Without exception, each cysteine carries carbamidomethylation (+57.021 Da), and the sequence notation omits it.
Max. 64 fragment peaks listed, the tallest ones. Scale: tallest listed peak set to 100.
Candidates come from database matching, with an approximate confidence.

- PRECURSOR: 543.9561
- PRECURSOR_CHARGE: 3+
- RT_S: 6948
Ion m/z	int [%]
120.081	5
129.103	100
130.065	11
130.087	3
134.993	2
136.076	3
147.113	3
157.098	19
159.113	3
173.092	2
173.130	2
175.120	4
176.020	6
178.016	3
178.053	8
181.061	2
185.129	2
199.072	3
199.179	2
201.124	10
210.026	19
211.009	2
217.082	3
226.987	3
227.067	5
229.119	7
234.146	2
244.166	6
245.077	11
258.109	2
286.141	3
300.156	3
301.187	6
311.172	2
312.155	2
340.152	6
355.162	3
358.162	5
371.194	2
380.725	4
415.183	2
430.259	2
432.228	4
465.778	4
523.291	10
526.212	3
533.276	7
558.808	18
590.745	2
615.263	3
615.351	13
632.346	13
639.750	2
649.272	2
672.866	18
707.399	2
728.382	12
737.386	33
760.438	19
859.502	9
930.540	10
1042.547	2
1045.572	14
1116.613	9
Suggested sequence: GVEDLADAVKVTMGPK (99%)
Modified residues: none
Matched intensity: 80%
Cleavages seen: 14 of 15
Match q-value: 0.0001
Measured neutral mass: 1628.846 Da
Order not shown by the fragments: G1-V2
Matched peaks: a2 129.103 | y1-NH3 130.087 | y1 147.113 | b2 157.098 | internal VT-CO 173.130 | internal LA 185.129 | internal VT 201.124 | internal ED-CO 217.082 | internal ED-H2O 227.067 | internal VE 229.119 | y2 244.166 | internal ED 245.077 | internal ADA 258.109 | b3 286.141 | internal DLA 300.156 | y3 301.187 | internal EDL-H2O 340.152 | internal EDL 358.162 | internal LADA 371.194 | y7++ 380.725 | internal DLAD 415.183 | y8++ 430.259 | y4 432.228 | y9++ 465.778 | y10++ 523.291 | y5 533.276 | y11++ 558.808 | y12++ 615.351 | y6 632.346 | y13++ 672.866 | y14-H2O++ 728.382 | y14++ 737.386 | y7 760.438 | y8 859.502 | y9 930.540 | y10 1045.572 | y11 1116.613

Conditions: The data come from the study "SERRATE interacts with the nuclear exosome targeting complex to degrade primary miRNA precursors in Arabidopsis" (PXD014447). The sample comes from Arabidopsis thaliana. Flowers ground in liquid nitrogen, lysed, anti-GFP or anti-FLAG magnetic microbead IP (μMACS), elution, trypsin digestion; nanoLC-MS/MS on EASY-nanoLC-1000 with Q Exactive Plus; Mascot/Proline, spectral counting. The peptides come from proteins digested with trypsin.